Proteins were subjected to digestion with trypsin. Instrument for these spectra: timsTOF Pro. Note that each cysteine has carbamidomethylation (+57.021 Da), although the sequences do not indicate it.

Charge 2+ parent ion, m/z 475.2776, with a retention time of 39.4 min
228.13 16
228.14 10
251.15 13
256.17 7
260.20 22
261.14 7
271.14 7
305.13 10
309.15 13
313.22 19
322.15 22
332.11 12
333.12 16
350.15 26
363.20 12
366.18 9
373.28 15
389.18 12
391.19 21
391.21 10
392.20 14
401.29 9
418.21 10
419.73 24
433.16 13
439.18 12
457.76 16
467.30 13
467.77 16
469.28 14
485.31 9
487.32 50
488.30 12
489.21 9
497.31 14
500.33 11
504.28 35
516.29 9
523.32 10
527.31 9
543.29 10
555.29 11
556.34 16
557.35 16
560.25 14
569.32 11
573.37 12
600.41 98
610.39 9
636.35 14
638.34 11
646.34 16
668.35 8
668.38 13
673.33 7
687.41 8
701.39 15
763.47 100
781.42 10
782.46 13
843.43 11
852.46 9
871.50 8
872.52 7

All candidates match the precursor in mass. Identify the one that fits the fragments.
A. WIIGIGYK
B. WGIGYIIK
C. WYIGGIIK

The answer is C. The b and y ion matches total 1 for A, 3 for B and 6 for C.

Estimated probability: 99%
Ions assigned: {"y2": 260.20, "a2": 322.15, "b2": 350.15, "y3": 373.28, "y5": 487.32, "y6": 600.41, "y7": 763.47}